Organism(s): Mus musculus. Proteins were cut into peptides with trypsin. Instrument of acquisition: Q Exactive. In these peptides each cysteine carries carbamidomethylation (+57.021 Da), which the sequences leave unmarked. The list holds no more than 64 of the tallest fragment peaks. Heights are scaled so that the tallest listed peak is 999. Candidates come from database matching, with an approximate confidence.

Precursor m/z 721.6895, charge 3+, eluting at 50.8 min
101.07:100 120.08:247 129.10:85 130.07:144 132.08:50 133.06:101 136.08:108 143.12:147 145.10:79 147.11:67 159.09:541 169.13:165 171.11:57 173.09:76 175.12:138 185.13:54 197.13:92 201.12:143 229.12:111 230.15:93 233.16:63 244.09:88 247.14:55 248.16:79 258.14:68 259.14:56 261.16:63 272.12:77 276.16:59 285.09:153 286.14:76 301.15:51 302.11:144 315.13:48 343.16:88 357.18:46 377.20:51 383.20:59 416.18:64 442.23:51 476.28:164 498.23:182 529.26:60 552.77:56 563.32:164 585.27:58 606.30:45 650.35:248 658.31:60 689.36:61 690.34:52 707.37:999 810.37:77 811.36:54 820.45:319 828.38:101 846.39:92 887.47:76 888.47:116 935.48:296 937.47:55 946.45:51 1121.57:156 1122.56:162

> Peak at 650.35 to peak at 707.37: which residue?
A gap of 57.02 fits glycine (G), residue mass 57.02.

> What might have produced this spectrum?
TAQDLETSPVWDLGSSSLTR
Assignment confidence: 99%

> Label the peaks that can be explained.
immonium Q	101.07
int(LG-28)	143.12
a2	145.10
immonium W	159.09
int(PV-28)	169.13
int(LG)	171.11
b2	173.09
y1	175.12
int(PV)	197.13
int(SL)	201.12
int(DL)	229.12
int(QD)	244.09
int(LGS)	258.14
y2-17	259.14
y2	276.16
int(TSP)	286.14
b3	301.15
int(WD)	302.11
int(AQD)	315.13
int(QDL)	357.18
b4	416.18
y4	476.28
int(PVWD)	498.23
b5	529.26
y10-17^2+	552.77
y5	563.32
y6	650.35
b6	658.31
y7-18	689.36
y7-17	690.34
y7	707.37
y8	820.45
b8-18	828.38
b8	846.39
y9	935.48
y10	1121.57
y10 iso1	1122.56

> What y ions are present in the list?
y1, y2, y4, y5, y6, y7, y8, y9 and y10.

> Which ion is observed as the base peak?
The signal at m/z 707.37 corresponds to y7, namely the last 7 residues (GSSSLTR), charge 1+.

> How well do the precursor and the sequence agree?
Compared with the calculated m/z (721.6903), the error amounts to -1.1 ppm.